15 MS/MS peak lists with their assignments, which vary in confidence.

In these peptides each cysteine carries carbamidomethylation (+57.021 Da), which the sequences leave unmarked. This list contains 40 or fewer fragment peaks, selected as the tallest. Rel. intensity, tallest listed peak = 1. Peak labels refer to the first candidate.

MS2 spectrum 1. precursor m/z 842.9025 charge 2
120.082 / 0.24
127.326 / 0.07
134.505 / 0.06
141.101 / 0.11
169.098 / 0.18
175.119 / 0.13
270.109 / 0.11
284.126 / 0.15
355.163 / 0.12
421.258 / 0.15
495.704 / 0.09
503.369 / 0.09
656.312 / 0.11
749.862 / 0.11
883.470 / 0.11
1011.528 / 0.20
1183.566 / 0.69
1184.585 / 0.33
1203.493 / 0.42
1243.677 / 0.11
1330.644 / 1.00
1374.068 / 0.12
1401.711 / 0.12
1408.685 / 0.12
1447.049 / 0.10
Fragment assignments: 120.082 [imm F], 141.101 [int PA-CO], 169.098 [int PA], 175.119 [y1], 284.126 [b3], 355.163 [b4], 421.258 [y3], 749.862 [y13(2+)], 883.470 [y7], 1011.528 [y8], 1183.566 [y10], 1330.644 [y11]
Likeliest peptide: ADPAFGN[Deamidated]QDSFIFVR (prob. 0.98)
Chemical formula: C77H109N19O24

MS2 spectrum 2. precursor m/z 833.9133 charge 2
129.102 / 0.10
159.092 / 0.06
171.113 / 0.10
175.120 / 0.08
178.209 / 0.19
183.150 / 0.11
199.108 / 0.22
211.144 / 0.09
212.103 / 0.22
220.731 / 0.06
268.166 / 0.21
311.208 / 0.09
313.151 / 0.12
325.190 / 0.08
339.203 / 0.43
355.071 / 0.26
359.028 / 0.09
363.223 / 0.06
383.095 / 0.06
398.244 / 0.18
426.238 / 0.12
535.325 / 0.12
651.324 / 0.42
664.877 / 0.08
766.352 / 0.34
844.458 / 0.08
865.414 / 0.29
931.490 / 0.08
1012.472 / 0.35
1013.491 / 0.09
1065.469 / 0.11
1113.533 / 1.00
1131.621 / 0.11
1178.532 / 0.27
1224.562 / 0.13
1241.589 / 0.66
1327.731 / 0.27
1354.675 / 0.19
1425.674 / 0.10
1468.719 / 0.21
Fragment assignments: 171.113 [a2], 175.120 [y1], 199.108 [b2], 212.103 [int PN], 313.151 [b3], 426.238 [b4], 651.324 [y5], 766.352 [y6], 865.414 [y7], 1012.472 [y8], 1113.533 [y9], 1224.562 [y10-NH3], 1241.589 [y10], 1354.675 [y11], 1468.719 [y12]
Likeliest peptide: TPNLQTFVN[Deamidated]SFQNR (prob. 0.98)
Chemical formula: C73H111N21O24

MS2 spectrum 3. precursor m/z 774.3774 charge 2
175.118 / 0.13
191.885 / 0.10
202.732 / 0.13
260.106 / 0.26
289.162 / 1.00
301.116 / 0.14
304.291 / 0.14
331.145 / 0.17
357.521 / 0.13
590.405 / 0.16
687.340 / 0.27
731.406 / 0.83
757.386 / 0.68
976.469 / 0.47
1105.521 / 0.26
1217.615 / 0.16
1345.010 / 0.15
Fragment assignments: 175.118 [y1], 260.106 [b2], 289.162 [y2], 331.145 [b3], 687.340 [y6], 976.469 [y9], 1217.615 [y11]
Likeliest peptide: QMALQTSTPVSN[Deamidated]NR (prob. 0.85)
Chemical formula: C62H106N20O24S

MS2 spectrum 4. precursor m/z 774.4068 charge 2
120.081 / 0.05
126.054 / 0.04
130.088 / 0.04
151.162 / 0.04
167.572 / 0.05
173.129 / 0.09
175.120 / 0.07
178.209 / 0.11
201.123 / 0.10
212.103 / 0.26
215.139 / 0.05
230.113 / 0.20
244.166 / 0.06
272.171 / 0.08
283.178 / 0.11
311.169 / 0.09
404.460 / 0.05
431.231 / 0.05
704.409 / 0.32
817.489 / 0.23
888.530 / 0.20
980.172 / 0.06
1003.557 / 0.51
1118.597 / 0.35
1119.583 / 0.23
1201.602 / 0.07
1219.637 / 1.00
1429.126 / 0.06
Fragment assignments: 120.081 [imm F], 173.129 [int TV-CO], 175.120 [y1], 201.123 [int TV], 212.103 [b3-H2O], 230.113 [b3], 272.171 [y2], 311.169 [b4-H2O], 704.409 [y6], 817.489 [y7], 888.530 [y8], 1003.557 [y9], 1219.637 [y11]
Likeliest peptide: GATVTDN[Deamidated]AIFTALPR (prob. 0.99)
Chemical formula: C68H110N18O23

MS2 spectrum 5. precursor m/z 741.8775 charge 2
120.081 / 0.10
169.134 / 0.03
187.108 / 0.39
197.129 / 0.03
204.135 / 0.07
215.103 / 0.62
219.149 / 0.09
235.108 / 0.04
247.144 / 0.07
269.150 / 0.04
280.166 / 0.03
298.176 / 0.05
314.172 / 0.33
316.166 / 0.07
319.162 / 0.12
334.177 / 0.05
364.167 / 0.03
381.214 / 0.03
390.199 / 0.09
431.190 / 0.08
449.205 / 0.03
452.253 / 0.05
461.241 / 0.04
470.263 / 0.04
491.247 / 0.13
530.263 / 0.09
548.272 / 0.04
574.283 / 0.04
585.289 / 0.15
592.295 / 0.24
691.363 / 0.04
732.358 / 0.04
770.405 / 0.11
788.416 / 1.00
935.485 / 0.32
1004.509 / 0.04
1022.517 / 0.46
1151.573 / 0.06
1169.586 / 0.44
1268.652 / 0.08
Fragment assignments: 120.081 [imm F], 169.134 [int PV-CO], 187.108 [a2], 197.129 [int PV], 204.135 [y2], 215.103 [b2], 219.149 [int VF-CO], 235.108 [int FS], 247.144 [int VF], 280.166 [int PVT-H2O], 298.176 [int PVT], 314.172 [b3], 316.166 [int VFS-H2O], 319.162 [y3], 334.177 [int VFS], 390.199 [y4], 461.241 [b4], 470.263 [int PVTTA], 491.247 [y5], 530.263 [b5-H2O], 548.272 [b5], 574.283 [y6-H2O], 585.289 [int PVTTAN[Deamidated]], 592.295 [y6], 691.363 [y7], 770.405 [y8-H2O], 788.416 [y8], 935.485 [y9], 1004.509 [y10-H2O], 1022.517 [y10], 1151.573 [y11-H2O], 1169.586 [y11], 1268.652 [y12]
Likeliest peptide: DVVFSFPVTTAN[Deamidated]GK (prob. 0.99)
Chemical formula: C68H103N15O22

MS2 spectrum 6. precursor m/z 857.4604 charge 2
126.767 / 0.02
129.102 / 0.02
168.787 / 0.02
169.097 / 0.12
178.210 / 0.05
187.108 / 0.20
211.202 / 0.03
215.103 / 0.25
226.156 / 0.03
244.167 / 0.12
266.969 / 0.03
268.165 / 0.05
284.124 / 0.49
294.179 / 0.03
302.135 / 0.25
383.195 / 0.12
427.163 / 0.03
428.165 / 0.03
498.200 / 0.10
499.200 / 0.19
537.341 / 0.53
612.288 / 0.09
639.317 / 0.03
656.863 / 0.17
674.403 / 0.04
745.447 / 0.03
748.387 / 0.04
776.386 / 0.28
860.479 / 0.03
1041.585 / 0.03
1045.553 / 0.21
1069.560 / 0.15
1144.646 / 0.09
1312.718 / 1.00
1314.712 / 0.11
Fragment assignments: 129.102 [y1-H2O], 169.097 [int PA], 187.108 [a2], 215.103 [b2], 226.156 [y2-H2O], 244.167 [y2], 268.165 [int VPA], 284.124 [b3-H2O], 294.179 [int PPV], 302.135 [b3], 383.195 [b4-H2O], 537.341 [y5], 656.863 [y12(2+)], 674.403 [y6], 1045.553 [y9], 1312.718 [y12]
Likeliest peptide: DVSVPAVWNAHPPVPK isolated at M+1 (prob. 0.99)
Chemical formula: C80H121N21O21

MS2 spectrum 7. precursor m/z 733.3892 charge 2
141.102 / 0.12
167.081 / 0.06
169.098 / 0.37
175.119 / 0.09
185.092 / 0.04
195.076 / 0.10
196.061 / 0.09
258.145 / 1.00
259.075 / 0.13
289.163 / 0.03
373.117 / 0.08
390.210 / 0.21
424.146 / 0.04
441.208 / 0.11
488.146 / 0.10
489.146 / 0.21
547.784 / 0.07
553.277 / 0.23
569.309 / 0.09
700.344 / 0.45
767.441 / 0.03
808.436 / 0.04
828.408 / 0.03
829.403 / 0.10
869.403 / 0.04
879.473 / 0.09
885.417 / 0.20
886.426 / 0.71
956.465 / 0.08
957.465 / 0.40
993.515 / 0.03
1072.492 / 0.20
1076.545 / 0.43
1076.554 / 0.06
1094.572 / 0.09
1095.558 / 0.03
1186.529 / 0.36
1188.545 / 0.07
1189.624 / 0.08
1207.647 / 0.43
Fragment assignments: 167.081 [b2-H2O], 185.092 [b2], 258.145 [y3], 441.208 [b4], 547.784 [b11(2+)], 569.309 [b5], 808.436 [b8], 879.473 [b9], 993.515 [b10], 1076.545 [b11-H2O], 1094.572 [b11], 1189.624 [b12-H2O], 1207.647 [b12]
Likeliest peptide: SPQQKPAAANTIPAA isolated at M+1 (prob. 0.90)
Chemical formula: C63H105N19O21

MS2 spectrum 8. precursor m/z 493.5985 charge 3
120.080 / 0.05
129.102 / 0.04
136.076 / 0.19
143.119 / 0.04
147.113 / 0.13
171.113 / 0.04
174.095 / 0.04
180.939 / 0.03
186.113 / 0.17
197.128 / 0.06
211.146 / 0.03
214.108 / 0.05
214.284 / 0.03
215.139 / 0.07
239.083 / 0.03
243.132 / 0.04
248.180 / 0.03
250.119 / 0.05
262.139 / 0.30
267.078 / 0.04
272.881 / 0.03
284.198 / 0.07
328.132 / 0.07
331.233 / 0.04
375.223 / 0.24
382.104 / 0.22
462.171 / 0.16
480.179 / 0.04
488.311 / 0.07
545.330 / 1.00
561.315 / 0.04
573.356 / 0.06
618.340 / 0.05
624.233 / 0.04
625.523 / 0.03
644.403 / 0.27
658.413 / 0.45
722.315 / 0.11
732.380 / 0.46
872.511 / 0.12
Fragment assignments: 129.102 [y1-H2O], 136.076 [imm Y], 143.119 [int LG-CO], 147.113 [y1], 171.113 [int LG], 250.119 [a2], 262.139 [y2], 284.198 [int LGI], 375.223 [y3], 488.311 [y4], 545.330 [y5], 658.413 [y6], 872.511 [y8]
Likeliest peptide: NYRGDVDLGIIDK isolated at M+1 (prob. 0.90)
Chemical formula: C64H104N18O22

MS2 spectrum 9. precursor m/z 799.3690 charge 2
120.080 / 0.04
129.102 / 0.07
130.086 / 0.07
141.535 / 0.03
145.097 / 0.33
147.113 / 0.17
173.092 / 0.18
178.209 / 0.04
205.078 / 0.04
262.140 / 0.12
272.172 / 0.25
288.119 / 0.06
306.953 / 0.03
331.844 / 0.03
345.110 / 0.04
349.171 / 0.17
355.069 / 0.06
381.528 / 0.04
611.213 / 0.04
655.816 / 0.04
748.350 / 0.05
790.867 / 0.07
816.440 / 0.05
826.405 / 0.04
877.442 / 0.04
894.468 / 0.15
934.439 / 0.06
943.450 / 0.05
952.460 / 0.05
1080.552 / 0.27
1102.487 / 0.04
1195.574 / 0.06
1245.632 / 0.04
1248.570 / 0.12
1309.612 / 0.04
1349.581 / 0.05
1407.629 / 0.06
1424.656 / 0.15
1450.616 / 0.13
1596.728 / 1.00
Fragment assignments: 120.080 [imm F], 129.102 [y1-H2O], 130.086 [y1-NH3], 145.097 [a2], 147.113 [y1], 173.092 [b2], 262.140 [y2], 288.119 [b3], 349.171 [y3], 748.350 [y12(2+)], 877.442 [y7-NH3], 894.468 [y7], 1080.552 [y8], 1102.487 [b9-NH3], 1195.574 [y9], 1248.570 [b10], 1309.612 [y10], 1407.629 [y11-NH3], 1424.656 [y11], 1450.616 [b12], 1596.728 [prec]
Likeliest peptide: TADNDWFRLESDK isolated at M+1 (prob. 0.99)
Chemical formula: C69H101N19O25

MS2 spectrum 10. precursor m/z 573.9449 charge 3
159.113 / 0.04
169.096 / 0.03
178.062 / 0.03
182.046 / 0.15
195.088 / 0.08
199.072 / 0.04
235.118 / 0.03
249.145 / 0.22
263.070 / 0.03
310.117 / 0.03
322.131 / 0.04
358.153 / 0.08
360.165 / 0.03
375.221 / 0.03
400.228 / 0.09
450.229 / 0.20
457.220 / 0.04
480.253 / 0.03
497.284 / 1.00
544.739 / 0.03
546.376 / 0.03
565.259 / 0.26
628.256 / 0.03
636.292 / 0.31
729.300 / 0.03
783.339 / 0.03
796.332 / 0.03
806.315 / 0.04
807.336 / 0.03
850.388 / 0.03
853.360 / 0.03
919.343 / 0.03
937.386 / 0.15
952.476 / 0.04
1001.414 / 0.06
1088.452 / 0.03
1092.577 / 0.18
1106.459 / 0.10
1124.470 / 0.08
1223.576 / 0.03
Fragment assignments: 169.096 [int PA], 235.118 [int HP], 249.145 [y5(2+)], 400.228 [y4], 480.253 [y5-NH3], 497.284 [y5], 628.256 [b6], 796.332 [b8], 853.360 [b9], 1092.577 [y12], 1106.459 [b12-H2O], 1124.470 [b12]
Likeliest peptide: GGSSW[Oxidation]HPAGPSSVPAGPR (prob. 0.35)

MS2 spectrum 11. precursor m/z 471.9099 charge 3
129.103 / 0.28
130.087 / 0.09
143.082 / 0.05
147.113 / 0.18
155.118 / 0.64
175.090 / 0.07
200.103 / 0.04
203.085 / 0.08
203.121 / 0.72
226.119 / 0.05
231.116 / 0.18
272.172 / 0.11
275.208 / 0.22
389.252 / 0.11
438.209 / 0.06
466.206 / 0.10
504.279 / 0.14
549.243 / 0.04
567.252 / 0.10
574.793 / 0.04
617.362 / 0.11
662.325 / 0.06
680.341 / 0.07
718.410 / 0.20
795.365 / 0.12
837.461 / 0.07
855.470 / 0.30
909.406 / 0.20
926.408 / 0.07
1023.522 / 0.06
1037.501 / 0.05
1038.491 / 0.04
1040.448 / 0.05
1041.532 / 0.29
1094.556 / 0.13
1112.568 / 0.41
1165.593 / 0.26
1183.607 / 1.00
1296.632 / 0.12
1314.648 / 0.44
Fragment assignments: 129.103 [y1-H2O], 130.087 [y1-NH3], 143.082 [int AA], 147.113 [y1], 175.090 [int MA-CO], 200.103 [int AAG], 203.085 [int MA], 203.121 [a2], 231.116 [b2], 275.208 [y2], 389.252 [y3], 504.279 [y4], 617.362 [y5], 718.410 [y6], 837.461 [y7-H2O], 855.470 [y7], 1023.522 [y9-H2O], 1041.532 [y9], 1094.556 [y10-H2O], 1112.568 [y10], 1165.593 [y11-H2O], 1183.607 [y11], 1296.632 [y12-H2O], 1314.648 [y12]
Likeliest peptide: VMAAGEHTIN[Deamidated]NKK (prob. 0.80) / VMAAGEHTINN[Deamidated]KK (prob. 0.20)
Localization is not certain.

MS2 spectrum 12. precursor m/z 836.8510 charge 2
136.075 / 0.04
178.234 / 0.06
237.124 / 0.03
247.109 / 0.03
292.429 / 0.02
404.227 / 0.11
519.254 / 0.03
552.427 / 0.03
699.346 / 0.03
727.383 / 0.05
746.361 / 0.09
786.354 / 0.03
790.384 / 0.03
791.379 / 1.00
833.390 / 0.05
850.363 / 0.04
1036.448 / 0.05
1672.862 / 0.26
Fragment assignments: 136.075 [imm Y], 237.124 [a2], 247.109 [b2-H2O], 404.227 [y4], 519.254 [y5], 699.346 [y7-CH4SO], 850.363 [y8], 1036.448 [y9]
Likeliest peptide: YTEDQWSPM[Oxidation]N[Deamidated]TAGR (prob. 0.80)

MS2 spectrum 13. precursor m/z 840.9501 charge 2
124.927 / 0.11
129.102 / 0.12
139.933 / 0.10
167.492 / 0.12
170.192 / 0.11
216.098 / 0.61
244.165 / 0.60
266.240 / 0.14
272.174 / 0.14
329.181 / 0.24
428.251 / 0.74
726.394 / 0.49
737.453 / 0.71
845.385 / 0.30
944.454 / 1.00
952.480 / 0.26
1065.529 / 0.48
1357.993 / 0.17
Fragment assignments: 129.102 [y1-H2O], 216.098 [b2], 244.165 [y2], 329.181 [b3], 428.251 [y4], 737.453 [y7], 845.385 [b7], 944.454 [b8]
Likeliest peptide: SQLYDTHVPLVPSPK (prob. 0.90)
Chemical formula: C77H121N19O23

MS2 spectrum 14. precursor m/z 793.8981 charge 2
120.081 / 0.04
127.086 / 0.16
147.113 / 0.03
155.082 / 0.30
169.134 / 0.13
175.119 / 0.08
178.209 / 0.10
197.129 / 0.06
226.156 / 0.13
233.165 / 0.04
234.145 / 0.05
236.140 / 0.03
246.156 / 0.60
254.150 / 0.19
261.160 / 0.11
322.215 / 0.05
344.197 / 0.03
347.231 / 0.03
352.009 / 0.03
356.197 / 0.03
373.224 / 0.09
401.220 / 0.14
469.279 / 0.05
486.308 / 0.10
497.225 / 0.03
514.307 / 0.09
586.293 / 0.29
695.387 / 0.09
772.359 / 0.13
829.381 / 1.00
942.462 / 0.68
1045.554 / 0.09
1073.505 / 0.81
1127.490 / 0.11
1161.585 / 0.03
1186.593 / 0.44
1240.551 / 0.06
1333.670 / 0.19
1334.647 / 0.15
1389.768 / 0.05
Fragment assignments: 120.081 [imm F], 127.086 [a2], 155.082 [b2], 169.134 [int PV-CO], 175.119 [y1], 197.129 [int PV], 226.156 [a3], 233.165 [int FL-CO], 236.140 [b3-H2O], 246.156 [y2], 254.150 [b3], 261.160 [int FL], 344.197 [int PVF], 373.224 [a4], 401.220 [b4], 486.308 [a5], 514.307 [b5], 586.293 [y6], 772.359 [y8], 829.381 [y9], 942.462 [y10], 1073.505 [y11], 1186.593 [y12], 1333.670 [y13]
Likeliest peptide: GPVFLMIGGEGPADAR (prob. 0.90)
Chemical formula: C70H111N19O21S

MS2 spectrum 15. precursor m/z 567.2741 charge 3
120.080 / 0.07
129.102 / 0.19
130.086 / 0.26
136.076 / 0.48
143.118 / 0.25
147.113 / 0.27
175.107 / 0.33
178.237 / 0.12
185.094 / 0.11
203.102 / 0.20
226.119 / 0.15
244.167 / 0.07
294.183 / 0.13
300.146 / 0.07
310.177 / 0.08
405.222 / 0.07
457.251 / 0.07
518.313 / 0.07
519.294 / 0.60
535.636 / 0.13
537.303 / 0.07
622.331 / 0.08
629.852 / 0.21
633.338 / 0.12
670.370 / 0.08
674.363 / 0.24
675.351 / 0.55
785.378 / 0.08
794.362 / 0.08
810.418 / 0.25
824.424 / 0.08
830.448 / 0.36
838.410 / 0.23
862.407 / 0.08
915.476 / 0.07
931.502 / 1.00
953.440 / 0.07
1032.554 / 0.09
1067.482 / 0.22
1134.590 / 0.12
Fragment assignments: 120.080 [imm F], 129.102 [y1-H2O], 130.086 [y1-NH3], 136.076 [imm Y], 147.113 [y1], 294.183 [y2], 519.294 [y4], 633.338 [y5], 675.351 [b5], 810.418 [a6], 838.410 [b6], 862.407 [y7], 953.440 [b7], 1067.482 [b8]
Likeliest peptide: LFREEYN[Deamidated]NNPQFK (prob. 0.85) / LFREEYNN[Deamidated]NPQFK (prob. 0.15)
Localization is not certain.
Chemical formula: C77H110N20O24

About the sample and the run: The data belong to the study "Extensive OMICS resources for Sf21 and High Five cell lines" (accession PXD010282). The study's record names Spodoptera frugiperda and Trichoplusia ni. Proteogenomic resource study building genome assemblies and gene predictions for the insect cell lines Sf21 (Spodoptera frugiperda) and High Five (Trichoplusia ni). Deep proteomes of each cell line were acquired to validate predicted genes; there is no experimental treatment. The proteins had been digested by trypsin. These are deconvoluted peaks, so an ion of higher charge, the precursor included, can appear at its 1+ m/z.